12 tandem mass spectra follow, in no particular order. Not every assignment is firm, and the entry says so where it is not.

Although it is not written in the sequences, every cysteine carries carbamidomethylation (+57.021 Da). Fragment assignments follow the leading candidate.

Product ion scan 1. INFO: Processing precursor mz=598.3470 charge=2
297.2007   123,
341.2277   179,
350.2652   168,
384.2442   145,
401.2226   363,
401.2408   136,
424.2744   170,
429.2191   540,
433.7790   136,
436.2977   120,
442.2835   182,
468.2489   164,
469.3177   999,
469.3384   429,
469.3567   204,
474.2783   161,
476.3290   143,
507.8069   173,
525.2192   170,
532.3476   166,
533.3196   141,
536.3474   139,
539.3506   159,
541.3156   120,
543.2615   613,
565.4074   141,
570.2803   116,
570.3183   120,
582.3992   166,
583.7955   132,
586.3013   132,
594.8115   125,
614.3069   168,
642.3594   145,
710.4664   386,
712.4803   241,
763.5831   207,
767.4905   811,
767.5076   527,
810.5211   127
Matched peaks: 469.3177 -> y4, 582.3992 -> y5 +L, 710.4664 -> y7 +GA, 767.4905 -> y8 +G, 384.2442 -> y8^2, 429.2191 -> b4, 543.2615 -> b6 +GG, 614.3069 -> b7 +A, 401.2226 -> a4, 586.3013 -> a7, 436.2977 -> int(LPPK)
Candidate sequences:
1. [Gln->pyro-Glu]-QFGIGGALPPKK 90%
Explained intensity: 46%

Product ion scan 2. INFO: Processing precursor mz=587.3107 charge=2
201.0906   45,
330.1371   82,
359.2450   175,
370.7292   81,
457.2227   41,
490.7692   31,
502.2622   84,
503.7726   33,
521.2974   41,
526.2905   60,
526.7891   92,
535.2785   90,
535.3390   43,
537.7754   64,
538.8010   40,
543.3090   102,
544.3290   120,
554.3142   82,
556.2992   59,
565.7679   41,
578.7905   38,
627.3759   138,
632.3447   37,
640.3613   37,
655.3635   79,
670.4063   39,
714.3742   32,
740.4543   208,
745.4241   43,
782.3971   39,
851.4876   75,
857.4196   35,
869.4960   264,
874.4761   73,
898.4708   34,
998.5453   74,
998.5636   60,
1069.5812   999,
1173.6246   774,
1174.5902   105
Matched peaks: 632.3447 -> y5, 745.4241 -> y6 +I, 874.4761 -> y7 +E, 502.2622 -> y8^2 +E, 537.7754 -> y9^2 +A, 898.4708 -> b8, 578.7905 -> prec-17^2, 1173.6246 -> prec
Candidate sequences:
1. VAEEIAREEK 90%
Explained intensity: 25%

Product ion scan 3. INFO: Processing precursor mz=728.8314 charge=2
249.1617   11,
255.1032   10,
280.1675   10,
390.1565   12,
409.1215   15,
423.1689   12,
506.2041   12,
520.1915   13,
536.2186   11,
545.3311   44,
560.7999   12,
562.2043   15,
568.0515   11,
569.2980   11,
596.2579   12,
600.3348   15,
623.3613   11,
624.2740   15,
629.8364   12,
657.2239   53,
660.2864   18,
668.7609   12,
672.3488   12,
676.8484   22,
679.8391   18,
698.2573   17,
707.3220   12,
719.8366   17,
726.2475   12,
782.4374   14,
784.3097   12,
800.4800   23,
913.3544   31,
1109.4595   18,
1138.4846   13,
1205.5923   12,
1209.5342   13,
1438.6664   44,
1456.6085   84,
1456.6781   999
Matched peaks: 545.3311 -> y5, 657.2239 -> b6, 782.4374 -> y8-18, 596.2579 -> b12-18^2, 719.8366 -> prec-18^2
Candidate sequences:
1. HDDSSDSPAPVTTK 60%

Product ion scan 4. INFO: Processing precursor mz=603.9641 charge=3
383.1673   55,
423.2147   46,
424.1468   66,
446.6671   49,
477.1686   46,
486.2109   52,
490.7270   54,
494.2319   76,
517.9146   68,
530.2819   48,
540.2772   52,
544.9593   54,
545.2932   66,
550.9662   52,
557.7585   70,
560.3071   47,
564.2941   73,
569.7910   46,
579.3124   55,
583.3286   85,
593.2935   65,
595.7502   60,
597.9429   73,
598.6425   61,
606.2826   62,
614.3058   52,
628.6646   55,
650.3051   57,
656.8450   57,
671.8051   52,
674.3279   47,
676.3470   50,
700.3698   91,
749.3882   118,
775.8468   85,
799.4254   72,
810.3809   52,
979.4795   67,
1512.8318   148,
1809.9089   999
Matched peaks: 583.3286 -> y5, 656.8450 -> y11^2, 700.3698 -> y12^2 +S, 775.8468 -> b13^2, 579.3124 -> y10-18^2
Candidate sequences:
1. CHISHEVNHLHEGLK 90%
Explained intensity: 11%

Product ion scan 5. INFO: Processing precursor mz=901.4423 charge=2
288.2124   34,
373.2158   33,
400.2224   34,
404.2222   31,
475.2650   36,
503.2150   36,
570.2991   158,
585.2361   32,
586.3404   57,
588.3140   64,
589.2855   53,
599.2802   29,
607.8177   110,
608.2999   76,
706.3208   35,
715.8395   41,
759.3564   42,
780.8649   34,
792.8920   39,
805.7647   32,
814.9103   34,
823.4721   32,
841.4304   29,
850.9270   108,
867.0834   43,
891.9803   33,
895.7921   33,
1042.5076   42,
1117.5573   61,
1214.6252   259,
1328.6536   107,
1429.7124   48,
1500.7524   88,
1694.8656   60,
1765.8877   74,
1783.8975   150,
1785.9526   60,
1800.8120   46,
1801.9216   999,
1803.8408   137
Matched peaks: 288.2124 -> y2 +LR, 1117.5573 -> y10, 1214.6252 -> y11 +P, 607.8177 -> y11^2, 1328.6536 -> y12 +N, 1429.7124 -> y13 +T, 1500.7524 -> y14 +A, 373.2158 -> b4, 588.3140 -> b6 +TN, 599.2802 -> y11-17^2, 792.8920 -> y15-17^2, 570.2991 -> b6-18, 1801.9216 -> prec
Candidate sequences:
1. ISTATNPNAEESADLLR 90%
Explained intensity: 59%

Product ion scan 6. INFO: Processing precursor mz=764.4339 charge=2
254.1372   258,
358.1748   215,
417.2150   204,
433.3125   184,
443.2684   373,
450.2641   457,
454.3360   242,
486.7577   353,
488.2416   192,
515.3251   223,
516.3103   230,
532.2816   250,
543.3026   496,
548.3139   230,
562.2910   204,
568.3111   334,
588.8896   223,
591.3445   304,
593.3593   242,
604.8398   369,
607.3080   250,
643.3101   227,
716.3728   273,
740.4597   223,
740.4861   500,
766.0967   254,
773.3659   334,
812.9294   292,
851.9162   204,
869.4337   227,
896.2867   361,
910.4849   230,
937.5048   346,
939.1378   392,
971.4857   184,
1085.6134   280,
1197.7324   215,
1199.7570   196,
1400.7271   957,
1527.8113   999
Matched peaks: 740.4597 -> y6, 1197.7324 -> y11, 543.3026 -> b5
Candidate sequences:
1. GCILVASSPEILLR 60%

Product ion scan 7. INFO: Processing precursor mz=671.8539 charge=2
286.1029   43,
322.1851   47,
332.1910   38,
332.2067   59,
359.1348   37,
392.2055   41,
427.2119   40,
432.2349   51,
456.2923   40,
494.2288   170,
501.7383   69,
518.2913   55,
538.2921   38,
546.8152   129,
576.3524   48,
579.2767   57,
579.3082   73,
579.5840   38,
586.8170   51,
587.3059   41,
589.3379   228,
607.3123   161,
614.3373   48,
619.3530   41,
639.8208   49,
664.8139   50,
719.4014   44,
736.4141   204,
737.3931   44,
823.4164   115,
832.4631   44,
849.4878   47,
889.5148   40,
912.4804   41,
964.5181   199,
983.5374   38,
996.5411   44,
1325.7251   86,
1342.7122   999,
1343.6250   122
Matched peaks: 332.1910 -> y3 +KGQ, 518.2913 -> y5 +SV, 589.3379 -> y6 +A, 736.4141 -> y7 +F, 849.4878 -> y8 +L, 964.5181 -> y9 +D, 546.8152 -> y10^2 +K, 494.2288 -> b4, 607.3123 -> b5 +L, 832.4631 -> y8-17, 538.2921 -> y10-17^2, 1342.7122 -> prec
Candidate sequences:
1. SYKDLFASVKGQ 99%
Explained intensity: 61% | Protein match: Uncharacterized protein At2g34460, chloroplastic (At2g34460, Q8H124)

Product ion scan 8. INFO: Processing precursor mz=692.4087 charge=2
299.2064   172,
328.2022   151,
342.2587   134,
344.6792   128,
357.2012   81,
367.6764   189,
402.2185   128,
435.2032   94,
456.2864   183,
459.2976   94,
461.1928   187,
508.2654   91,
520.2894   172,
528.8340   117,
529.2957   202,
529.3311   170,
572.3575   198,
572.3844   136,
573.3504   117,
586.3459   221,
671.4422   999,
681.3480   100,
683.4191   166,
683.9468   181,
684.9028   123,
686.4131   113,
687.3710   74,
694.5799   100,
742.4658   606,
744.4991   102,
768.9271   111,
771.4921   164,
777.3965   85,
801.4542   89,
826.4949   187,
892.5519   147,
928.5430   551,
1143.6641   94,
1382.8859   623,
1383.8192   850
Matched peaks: 572.3575 -> y6, 742.4658 -> y8 +AV, 928.5430 -> y9 +W, 456.2864 -> b4, 1383.8192 -> prec
Candidate sequences:
1. LVDKWAVLIGGGR 90%
Explained intensity: 28%

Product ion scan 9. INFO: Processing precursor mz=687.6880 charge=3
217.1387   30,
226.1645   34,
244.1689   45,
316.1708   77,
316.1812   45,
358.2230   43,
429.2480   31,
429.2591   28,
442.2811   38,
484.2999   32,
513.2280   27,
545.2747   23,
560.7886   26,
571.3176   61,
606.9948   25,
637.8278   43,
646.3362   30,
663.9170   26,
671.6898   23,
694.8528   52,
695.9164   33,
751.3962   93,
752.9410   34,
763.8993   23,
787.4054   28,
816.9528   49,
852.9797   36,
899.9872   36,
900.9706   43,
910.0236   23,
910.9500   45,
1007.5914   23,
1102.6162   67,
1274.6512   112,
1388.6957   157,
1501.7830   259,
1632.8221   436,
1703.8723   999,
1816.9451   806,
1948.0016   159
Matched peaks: 244.1689 -> y2 +PK, 571.3176 -> y5 +EPT, 1102.6162 -> y9, 1274.6512 -> y11 +GD, 637.8278 -> y11^2, 1388.6957 -> y12 +N, 694.8528 -> y12^2, 1501.7830 -> y13 +L, 751.3962 -> y13^2, 1632.8221 -> y14 +M, 1703.8723 -> y15 +A, 1816.9451 -> y16 +I, 1948.0016 -> y17 +M, 358.2230 -> b3 +LMI, 429.2591 -> b4 +A, 217.1387 -> a2, 316.1708 -> int(MIA)
Candidate sequences:
1. LMIAMLNGDERFVEPTPK 99%
Explained intensity: 83%

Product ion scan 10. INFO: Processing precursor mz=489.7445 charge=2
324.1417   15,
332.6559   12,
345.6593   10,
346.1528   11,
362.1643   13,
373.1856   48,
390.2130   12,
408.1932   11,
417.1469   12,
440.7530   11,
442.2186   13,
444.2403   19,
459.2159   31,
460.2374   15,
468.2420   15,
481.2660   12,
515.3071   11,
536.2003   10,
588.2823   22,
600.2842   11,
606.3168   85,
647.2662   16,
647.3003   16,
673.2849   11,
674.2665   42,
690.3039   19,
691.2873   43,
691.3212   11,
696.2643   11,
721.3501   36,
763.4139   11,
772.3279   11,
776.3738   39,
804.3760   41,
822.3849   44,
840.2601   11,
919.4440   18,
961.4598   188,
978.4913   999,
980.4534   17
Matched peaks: 822.3849 -> y7, 373.1856 -> b3 +RTD, 691.2873 -> b6 +CGT, 804.3760 -> b7 +I, 588.2823 -> y5-18, 673.2849 -> b6-18, 674.2665 -> b6-17, 776.3738 -> a7
Candidate sequences:
1. RTDCGTIR 90%
Explained intensity: 15% | Protein match: DNA-directed RNA polymerase subunit beta'' (rpoC2, P56764)

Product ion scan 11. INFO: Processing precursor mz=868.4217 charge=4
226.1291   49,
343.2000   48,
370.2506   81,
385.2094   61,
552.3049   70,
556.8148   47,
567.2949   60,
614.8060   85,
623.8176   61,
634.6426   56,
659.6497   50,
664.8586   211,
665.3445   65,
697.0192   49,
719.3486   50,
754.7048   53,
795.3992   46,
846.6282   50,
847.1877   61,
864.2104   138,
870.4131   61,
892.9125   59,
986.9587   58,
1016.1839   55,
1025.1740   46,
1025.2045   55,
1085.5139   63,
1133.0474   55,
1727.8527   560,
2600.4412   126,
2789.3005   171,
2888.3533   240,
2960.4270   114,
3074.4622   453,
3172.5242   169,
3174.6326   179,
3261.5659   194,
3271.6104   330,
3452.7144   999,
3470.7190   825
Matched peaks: 664.8586 -> y11^2, 1133.0474 -> y20^2, 3172.5242 -> y29, 3271.6104 -> y30 +V, 795.3992 -> b8-17, 623.8176 -> b13-17^2
Candidate sequences:
1. QAVVDAVESGHIGGYSGDVWDPQPAPKDHPWR 60%

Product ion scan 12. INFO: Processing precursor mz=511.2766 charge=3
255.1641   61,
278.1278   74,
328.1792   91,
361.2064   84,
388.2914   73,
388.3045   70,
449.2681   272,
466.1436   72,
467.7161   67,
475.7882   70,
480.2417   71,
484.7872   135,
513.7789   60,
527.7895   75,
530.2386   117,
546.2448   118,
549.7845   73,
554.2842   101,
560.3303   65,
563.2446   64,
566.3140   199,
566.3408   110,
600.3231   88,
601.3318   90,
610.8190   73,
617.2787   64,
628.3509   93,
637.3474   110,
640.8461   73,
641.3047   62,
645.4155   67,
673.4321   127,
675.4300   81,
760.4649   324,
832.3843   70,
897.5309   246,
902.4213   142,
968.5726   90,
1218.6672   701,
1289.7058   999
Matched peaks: 388.2914 -> y3 +KLK, 673.4321 -> y6 +LGD, 760.4649 -> y7 +S, 897.5309 -> y8 +H, 449.2681 -> y8^2, 968.5726 -> y9 +A, 484.7872 -> y9^2, 566.3140 -> y10^2 +Y, 1218.6672 -> y11 +S, 1289.7058 -> y12 +A, 475.7882 -> y9-18^2, 601.3318 -> y11-17^2
Candidate sequences:
1. ELASYAHSLGDKLK 99%
Explained intensity: 59%

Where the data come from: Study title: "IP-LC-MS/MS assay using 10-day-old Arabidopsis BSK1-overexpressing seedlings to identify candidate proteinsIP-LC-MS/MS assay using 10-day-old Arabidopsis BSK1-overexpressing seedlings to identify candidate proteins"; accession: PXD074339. Sampled organism(s): Arabidopsis thaliana. Conditions of this sample: material: seedlings; time: 10 days; extract: anti-GFP immunoprecipitation. The peptides come from proteins digested with trypsin. Peptides were fragmented with CID and the spectra were recorded on timsTOF Pro.